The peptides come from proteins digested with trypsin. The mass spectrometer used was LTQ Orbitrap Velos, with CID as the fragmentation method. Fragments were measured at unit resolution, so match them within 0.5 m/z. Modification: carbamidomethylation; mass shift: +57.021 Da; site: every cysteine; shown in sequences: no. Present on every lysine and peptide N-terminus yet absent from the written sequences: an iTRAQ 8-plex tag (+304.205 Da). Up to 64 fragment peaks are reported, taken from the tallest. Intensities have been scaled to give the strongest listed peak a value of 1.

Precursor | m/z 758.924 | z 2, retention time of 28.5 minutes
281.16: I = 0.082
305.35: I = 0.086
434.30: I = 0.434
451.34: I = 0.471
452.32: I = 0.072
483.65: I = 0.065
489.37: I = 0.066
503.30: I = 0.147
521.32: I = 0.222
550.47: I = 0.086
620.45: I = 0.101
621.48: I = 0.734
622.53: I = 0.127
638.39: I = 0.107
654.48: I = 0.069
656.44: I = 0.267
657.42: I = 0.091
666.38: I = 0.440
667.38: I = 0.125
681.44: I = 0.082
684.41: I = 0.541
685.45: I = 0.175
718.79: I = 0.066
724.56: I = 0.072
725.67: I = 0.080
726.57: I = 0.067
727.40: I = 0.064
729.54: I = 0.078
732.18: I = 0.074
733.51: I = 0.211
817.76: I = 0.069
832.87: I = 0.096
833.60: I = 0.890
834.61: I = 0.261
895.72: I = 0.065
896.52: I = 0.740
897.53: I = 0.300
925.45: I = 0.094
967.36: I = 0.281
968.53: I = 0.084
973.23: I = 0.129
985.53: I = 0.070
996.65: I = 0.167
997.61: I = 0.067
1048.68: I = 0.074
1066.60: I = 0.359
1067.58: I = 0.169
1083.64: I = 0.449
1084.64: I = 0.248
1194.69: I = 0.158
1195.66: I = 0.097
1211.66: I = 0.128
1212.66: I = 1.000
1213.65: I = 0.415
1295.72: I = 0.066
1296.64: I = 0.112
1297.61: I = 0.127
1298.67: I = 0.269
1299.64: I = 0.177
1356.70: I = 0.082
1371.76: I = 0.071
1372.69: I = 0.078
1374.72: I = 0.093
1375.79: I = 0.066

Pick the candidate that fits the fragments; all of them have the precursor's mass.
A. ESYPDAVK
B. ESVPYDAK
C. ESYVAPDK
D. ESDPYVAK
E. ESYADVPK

Answer: A (ESYPDAVK).

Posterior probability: 99%
Annotation: y5 at 833.60; b5 at 896.52; y3 at 621.48; b3 at 684.41; y1 at 451.34; y7 at 1083.64; b3-H2O at 666.38; b1 at 434.30; b7 at 1066.60; b5 iso1 at 897.53; a3 at 656.44; y5 iso1 at 834.61; y7 iso1 at 1084.64; b2 at 521.32; b3 iso1 at 685.45; b7 iso1 at 1067.58; y6 at 996.65; b2-H2O at 503.30; y3 iso1 at 622.53; b3-H2O iso1 at 667.38; y2 at 550.47; b7-H2O at 1048.68; y1 iso1 at 452.32; y6 iso1 at 997.61